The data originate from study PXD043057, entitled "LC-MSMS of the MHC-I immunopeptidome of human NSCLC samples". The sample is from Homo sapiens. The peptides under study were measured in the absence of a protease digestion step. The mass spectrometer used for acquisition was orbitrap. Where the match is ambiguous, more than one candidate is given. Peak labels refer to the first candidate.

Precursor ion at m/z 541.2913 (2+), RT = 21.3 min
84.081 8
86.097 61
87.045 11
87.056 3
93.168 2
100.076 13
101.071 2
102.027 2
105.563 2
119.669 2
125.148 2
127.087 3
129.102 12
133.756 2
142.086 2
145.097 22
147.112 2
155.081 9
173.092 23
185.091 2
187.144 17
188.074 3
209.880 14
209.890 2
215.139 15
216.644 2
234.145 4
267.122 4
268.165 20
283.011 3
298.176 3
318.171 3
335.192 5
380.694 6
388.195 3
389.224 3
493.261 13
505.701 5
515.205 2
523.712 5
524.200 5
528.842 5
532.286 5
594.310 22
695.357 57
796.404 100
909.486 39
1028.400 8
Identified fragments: y1+ 147.112, y2+ 234.145, y3+ 335.192, y5+ 493.261, y6+ 594.310, y7+ 695.357, y8+ 796.404, y9+ 909.486, b2+ 173.092, y1-H2O+ 129.102, b2-H2O+ 155.081, b3-H2O+ 268.165, a2+ 145.097, parent-H2O++ 532.286, internal TL-CO 187.144, internal TL 215.139, imm K-NH3 84.081, imm L/I 86.097
Best candidate: ATLTTTSATSK - 0.99
PTMs: none
Molecular formula: C44H80N12O19
Calculated monoisotopic mass: 1080.5663 Da
Share of listed intensity explained: 77%
Backbone bonds with an ion: 8 of 10
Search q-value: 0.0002